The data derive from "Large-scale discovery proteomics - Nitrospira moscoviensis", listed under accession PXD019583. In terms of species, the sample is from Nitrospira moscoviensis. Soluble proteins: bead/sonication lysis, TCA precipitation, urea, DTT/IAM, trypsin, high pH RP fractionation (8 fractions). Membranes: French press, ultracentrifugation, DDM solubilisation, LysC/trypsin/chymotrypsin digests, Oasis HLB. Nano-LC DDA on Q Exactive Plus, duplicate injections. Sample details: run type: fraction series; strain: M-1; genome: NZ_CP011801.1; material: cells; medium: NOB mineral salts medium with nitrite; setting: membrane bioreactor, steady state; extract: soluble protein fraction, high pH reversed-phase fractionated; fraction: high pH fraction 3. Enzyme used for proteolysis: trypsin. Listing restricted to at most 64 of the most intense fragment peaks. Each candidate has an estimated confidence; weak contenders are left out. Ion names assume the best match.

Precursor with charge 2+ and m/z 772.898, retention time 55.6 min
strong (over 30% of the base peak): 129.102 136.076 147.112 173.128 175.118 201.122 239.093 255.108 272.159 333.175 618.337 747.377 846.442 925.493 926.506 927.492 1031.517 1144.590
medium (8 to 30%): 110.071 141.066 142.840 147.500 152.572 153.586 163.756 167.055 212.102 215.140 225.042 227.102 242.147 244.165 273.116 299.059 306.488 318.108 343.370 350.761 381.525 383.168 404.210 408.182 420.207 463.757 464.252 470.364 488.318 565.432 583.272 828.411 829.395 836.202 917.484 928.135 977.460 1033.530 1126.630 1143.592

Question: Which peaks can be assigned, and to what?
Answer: 147.11 -> y1; 333.18 -> y3; 404.21 -> y4; 618.34 -> y6; 747.38 -> y7; 846.44 -> y8; 917.48 -> y9; 1031.52 -> y10; 1144.59 -> y11; 273.12 -> b3; 129.10 -> y1-H2O; 255.11 -> b3-H2O; 383.17 -> b4-H2O; 242.15 -> internal LAG

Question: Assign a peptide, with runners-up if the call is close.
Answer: NGTQLNAVETLAGEK
Conf.: confident

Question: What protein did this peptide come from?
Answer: DUF1318 domain-containing protein (NITMOv2_1007, A0A0K2G9B1), residues 76 to 90.

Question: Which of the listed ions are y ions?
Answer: y1, y3, y4, y6, y7, y8, y9, y10 and y11.

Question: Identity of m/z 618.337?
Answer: The peak at m/z 618.337 is y6: the last 6 residues (TLAGEK), charge 1+.